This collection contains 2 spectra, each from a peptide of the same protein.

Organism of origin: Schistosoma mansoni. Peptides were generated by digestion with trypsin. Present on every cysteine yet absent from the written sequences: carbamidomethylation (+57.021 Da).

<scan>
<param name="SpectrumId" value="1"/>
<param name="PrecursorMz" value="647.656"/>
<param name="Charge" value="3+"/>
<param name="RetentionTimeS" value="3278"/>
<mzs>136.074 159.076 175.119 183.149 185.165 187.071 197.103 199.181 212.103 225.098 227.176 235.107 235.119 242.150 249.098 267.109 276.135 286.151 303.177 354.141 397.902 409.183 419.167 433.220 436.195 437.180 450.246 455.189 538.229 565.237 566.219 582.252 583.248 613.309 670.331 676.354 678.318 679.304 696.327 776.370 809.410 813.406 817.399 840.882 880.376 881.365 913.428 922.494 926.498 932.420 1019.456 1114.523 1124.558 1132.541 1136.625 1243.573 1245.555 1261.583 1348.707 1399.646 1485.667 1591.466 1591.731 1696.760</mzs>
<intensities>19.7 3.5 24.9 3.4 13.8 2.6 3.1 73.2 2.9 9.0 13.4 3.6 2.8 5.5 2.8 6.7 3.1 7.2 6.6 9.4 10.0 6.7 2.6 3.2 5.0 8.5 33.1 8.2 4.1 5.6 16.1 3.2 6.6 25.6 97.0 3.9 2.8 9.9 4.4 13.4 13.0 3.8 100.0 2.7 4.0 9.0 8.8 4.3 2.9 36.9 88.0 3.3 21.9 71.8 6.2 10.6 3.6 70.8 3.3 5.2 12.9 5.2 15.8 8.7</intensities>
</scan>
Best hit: LLQTSHELSDFGYFQR
Match confidence: high, 99%
Ions assigned:
ion	m/z
y6+	817.399
y5+	670.331
y8+	1019.456
a2+	199.181
y9+	1132.541
y10+	1261.583
y7+	932.420
y3+	450.246
y4+	613.309
y1+	175.119
b10+	1124.558
imm. Y	136.074
b2+	227.176
b7+	809.410
y12+	1485.667
y10-H2O+	1243.573
int SHE	354.141
int SH	225.098
y14-H2O+	1696.760
int TSHE	455.189
y2-NH3+	286.151
int HE	267.109
y2+	303.177
int LQ	242.150
b8+	922.494
y9-H2O+	1114.523
y3-NH3+	433.220
int FQ	276.135
int SH-CO	197.103
int HE-H2O	249.098

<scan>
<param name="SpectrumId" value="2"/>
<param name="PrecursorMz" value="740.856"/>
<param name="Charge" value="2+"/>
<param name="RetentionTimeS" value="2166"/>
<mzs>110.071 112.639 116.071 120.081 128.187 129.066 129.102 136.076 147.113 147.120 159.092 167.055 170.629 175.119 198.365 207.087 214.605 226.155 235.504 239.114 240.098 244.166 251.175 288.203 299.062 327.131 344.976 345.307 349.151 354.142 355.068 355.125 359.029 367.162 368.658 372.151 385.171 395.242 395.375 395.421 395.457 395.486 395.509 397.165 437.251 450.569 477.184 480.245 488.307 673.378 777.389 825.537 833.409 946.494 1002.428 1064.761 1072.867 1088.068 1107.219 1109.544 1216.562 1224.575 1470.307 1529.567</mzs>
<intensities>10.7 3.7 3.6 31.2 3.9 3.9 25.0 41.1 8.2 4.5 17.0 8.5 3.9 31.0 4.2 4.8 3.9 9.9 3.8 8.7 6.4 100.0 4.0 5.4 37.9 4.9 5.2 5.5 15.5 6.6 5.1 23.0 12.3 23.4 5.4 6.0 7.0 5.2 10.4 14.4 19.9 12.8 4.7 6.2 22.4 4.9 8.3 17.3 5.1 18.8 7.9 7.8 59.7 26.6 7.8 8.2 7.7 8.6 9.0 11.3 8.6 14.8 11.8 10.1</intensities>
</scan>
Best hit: QQDYICHVYVR
Match confidence: high, 99%
Ions assigned:
ion	m/z
y6+	833.409
imm. Y	136.076
y1+	175.119
y7+	946.494
b3-NH3+	355.125
y3+	437.251
y5+	673.378
y9+	1224.575
imm. H	110.071
b2-H2O+	239.114
b3-H2O+	354.142
b2-NH3+	240.098
int CHV	397.165
b3+	372.151

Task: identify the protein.
Putative snare protein ykt6 (G4VBI3).

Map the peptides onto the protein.
LLQTSHELSDFGYFQR (18-33), QQDYICHVYVR (61-71).

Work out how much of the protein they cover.
That is 27 of 198 residues, so 14%.